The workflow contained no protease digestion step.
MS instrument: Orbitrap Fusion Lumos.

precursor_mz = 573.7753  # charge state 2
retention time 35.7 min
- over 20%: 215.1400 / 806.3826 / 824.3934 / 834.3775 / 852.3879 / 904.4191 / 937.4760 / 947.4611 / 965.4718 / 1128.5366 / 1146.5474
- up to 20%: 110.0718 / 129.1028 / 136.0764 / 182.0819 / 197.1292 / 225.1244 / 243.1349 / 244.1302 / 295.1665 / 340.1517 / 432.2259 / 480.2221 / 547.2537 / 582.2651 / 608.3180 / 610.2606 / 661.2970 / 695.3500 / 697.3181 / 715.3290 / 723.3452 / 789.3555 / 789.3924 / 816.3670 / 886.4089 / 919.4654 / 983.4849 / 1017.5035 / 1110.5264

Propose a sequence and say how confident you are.
EIDKNDHLY
Assignment confidence: high, 99%

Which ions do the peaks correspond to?
y1 182.0819 | y2 295.1665 | y3 432.2259 | y4 547.2537 | y5 661.2970 | y6 789.3924 | y7 904.4191 | y8 1017.5035 | b2 243.1349 | b6 715.3290 | b7 852.3879 | b8 965.4718 | y7-H2O 886.4089 | b2-H2O 225.1244 | b3-H2O 340.1517 | b6-H2O 697.3181 | b7-H2O 834.3775 | b8-H2O 947.4611 | a2 215.1400 | a7 824.3934 | a8 937.4760 | precursor 1146.5474 | internal DK 244.1302 | internal NDHL 480.2221 | Imm-H 110.0718 | Imm-Y 136.0764

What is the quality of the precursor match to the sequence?
With a calculated m/z of 573.7749, the error comes to +0.6 ppm.

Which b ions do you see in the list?
b2, b6, b7 and b8.